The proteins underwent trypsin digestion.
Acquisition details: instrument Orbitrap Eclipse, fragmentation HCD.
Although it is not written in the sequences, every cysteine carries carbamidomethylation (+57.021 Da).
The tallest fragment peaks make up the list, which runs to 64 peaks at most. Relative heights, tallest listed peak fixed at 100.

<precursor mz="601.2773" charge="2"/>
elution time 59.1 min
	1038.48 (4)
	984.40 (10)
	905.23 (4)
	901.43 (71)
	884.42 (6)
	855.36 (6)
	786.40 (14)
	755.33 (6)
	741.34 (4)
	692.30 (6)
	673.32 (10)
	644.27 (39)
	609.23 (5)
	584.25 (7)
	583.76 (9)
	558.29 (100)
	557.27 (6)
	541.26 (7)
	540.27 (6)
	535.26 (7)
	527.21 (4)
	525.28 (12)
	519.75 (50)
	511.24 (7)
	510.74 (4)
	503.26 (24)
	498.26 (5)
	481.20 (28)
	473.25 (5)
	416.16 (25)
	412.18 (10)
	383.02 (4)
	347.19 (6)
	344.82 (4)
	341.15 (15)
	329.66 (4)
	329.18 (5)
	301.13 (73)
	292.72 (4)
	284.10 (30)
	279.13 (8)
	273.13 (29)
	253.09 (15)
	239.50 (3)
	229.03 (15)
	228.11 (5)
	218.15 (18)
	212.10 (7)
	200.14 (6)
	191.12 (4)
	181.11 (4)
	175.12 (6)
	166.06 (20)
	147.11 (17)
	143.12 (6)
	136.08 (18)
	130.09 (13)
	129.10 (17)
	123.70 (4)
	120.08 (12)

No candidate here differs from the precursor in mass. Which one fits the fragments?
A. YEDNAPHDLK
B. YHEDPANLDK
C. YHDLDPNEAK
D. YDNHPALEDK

Option C: YHDLDPNEAK. For the b and y ions, the match counts are 3 for A, 6 for B, 14 for C and 3 for D.

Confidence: high
Peak assignments: 147.11 -> y1, 218.15 -> y2, 347.19 -> y3, 558.29 -> y5, 673.32 -> y6, 786.40 -> y7, 901.43 -> y8, 1038.48 -> y9, 519.75 -> y9(2+), 301.13 -> b2, 416.16 -> b3, 644.27 -> b5, 855.36 -> b7, 984.40 -> b8, 129.10 -> y1-H2O, 130.09 -> y1-NH3, 200.14 -> y2-H2O, 329.18 -> y3-H2O, 540.27 -> y5-H2O, 541.26 -> y5-NH3, 884.42 -> y8-NH3, 510.74 -> y9-H2O(2+), 511.24 -> b4-H2O, 273.13 -> a2, 212.10 -> int(PN), 253.09 -> int(HD), 341.15 -> int(PNE), 412.18 -> int(PNEA), 481.20 -> int(HDLD), 136.08 -> imm Y